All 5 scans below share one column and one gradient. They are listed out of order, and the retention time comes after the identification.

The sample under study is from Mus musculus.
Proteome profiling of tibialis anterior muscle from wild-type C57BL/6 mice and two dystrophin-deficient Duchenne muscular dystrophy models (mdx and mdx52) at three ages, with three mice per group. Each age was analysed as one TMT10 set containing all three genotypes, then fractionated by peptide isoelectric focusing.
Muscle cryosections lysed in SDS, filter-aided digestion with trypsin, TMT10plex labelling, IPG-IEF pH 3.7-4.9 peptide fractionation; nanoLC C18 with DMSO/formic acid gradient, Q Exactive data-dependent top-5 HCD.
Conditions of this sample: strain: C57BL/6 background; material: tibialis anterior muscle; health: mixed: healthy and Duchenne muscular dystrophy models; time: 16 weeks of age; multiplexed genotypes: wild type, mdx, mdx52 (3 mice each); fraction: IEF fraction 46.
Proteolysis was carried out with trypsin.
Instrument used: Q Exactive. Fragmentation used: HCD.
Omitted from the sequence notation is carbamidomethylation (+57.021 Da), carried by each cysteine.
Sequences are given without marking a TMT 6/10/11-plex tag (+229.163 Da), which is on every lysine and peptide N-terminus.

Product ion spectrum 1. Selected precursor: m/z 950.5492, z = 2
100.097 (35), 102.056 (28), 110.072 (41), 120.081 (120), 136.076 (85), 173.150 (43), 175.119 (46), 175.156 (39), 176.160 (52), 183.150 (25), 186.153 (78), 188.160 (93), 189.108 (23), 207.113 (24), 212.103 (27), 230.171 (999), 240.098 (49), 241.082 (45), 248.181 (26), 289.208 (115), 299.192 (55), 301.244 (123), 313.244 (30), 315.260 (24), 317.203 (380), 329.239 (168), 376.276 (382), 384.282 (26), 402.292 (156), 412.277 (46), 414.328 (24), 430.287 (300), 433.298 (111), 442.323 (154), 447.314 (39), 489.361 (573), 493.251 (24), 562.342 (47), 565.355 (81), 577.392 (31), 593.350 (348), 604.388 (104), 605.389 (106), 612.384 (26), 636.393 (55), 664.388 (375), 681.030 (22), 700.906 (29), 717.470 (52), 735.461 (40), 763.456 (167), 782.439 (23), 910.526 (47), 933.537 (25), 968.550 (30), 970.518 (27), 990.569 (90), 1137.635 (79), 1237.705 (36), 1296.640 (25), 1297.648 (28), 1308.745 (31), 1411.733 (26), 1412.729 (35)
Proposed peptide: SIYAVFGSEIDLK (confidence 0.99)
Ions assigned:
102.06 E immonium
120.08 F immonium
136.08 Y immonium
230.17 whole tag
289.21 a1
317.20 b1
376.28 y1
402.29 a2
412.28 b2-H2O
430.29 b2
489.36 y2
565.36 a3
593.35 b3
604.39 y3
636.39 a4
664.39 b4
717.47 y4
735.46 a5
763.46 b5
910.53 b6
990.57 y7
1137.64 y8
1411.73 b11
1412.73 b11 iso1
tR = 58.0 min

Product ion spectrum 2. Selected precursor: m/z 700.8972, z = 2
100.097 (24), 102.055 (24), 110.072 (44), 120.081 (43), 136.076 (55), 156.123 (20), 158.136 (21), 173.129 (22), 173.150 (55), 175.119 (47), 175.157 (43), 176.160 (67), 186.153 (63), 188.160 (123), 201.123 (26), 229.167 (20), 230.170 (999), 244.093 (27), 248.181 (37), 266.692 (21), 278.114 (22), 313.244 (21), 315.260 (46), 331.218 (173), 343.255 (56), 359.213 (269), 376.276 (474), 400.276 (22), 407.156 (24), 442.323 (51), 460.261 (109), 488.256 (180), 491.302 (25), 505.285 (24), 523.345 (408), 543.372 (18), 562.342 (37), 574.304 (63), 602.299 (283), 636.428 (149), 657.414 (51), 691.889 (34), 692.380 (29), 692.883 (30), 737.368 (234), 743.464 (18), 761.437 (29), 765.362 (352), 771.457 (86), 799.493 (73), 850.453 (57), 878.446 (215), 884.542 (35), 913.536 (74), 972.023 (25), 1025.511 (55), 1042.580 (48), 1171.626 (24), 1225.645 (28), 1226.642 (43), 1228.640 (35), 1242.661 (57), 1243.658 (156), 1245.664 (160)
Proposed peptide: EENYIFK (confidence 0.99)
Ions assigned:
102.06 E immonium
120.08 F immonium
136.08 Y immonium
230.17 whole tag
244.09 internal EN
278.11 internal NY
331.22 a1
359.21 b1
376.28 y1
407.16 internal ENY
460.26 a2
488.26 b2
523.35 y2
574.30 a3
602.30 b3
636.43 y3
691.89 parent-H2O^2
692.38 parent-NH3^2
692.88 parent-NH3^2 iso1
737.37 a4
765.36 b4
799.49 y4
850.45 a5
878.45 b5
913.54 y5
1025.51 b6
1042.58 y6
tR = 43.4 min

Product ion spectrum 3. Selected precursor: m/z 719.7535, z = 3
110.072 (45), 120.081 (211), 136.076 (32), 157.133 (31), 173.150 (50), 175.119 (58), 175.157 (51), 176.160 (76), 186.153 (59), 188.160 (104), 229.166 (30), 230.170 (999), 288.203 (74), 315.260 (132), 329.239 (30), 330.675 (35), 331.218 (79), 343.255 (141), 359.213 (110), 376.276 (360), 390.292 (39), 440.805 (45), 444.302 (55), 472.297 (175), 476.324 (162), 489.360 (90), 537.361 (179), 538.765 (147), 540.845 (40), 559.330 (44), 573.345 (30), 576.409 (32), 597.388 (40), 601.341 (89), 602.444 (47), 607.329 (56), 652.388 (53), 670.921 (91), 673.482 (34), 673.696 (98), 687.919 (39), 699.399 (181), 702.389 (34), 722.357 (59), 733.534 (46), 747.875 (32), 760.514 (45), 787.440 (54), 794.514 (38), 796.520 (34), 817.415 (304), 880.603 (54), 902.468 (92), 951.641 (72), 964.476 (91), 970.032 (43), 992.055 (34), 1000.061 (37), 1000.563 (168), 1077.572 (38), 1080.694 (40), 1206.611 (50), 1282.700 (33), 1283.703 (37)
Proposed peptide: IEETDFLEAFKK (confidence 0.99)
Ions assigned:
120.08 F immonium
230.17 whole tag
315.26 a1
343.26 b1
376.28 y1
440.81 y3^2
444.30 a2
472.30 b2
476.32 y4^2
540.85 y5^2
573.35 a3
597.39 y6^2
601.34 b3
670.92 y7^2
702.39 b4
733.53 y2
817.42 b5
880.60 y3
951.64 y4
964.48 b6
1077.57 b7
1206.61 b8
tR = 55.1 min

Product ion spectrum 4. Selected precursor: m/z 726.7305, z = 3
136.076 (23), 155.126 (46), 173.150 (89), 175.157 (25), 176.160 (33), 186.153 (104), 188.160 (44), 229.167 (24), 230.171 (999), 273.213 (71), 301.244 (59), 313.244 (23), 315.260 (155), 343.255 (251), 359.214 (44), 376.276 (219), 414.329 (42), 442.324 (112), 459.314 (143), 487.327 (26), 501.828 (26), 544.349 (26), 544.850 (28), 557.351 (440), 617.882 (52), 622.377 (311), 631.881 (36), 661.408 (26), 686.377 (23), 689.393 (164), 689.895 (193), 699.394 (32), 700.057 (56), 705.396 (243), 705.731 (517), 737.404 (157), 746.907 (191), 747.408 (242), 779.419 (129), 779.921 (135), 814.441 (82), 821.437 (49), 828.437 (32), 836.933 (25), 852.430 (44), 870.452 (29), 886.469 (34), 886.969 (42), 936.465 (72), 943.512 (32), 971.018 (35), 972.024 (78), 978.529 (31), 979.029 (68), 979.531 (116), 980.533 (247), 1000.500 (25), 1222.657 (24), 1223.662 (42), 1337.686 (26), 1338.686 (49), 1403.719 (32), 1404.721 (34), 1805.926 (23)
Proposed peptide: LVDSKNFDDYM(ox)K (confidence 0.99)
Ions assigned:
136.08 Y immonium
230.17 whole tag
315.26 a1
343.26 b1
376.28 y1
414.33 a2
442.32 b2
459.31 y2-CH4SO
557.35 b3
622.38 y3-CH4SO
631.88 b7^2
686.38 y3
689.39 b8^2
689.90 b8^2 iso1
705.40 parent-CH4SO^3
705.73 parent-CH4SO^3 iso1
737.40 y4-CH4SO
746.91 b9^2
747.41 b9^2 iso1
828.44 b10^2
852.43 y5-CH4SO
tR = 41.7 min

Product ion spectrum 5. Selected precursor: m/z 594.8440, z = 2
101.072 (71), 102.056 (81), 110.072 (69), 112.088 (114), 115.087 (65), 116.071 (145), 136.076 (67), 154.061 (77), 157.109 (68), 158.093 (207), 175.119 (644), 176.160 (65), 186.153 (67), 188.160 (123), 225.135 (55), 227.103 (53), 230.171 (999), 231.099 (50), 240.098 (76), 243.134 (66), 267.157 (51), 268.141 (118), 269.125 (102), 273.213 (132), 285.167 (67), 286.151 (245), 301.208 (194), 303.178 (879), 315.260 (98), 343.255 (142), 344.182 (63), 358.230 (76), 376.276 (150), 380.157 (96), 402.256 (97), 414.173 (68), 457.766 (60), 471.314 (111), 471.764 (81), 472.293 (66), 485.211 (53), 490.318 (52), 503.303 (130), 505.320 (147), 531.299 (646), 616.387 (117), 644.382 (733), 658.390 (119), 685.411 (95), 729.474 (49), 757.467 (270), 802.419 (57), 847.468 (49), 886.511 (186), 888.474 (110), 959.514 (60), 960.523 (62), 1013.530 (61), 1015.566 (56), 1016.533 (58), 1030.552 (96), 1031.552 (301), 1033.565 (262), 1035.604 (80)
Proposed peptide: ATELIEQR (confidence 0.99)
Ions assigned:
101.07 Q immonium
102.06 E immonium
112.09 R-NH3 immonium
157.11 y1-H2O
158.09 y1-NH3
175.12 y1
230.17 whole tag
231.10 internal TE
243.13 internal EL
273.21 a1
285.17 y2-H2O
286.15 y2-NH3
301.21 b1
303.18 y2
344.18 internal TEL
402.26 b2
503.30 a3
531.30 b3
616.39 a4
644.38 b4
658.39 y5
729.47 a5
757.47 b5
886.51 b6
888.47 y7
tR = 33.5 min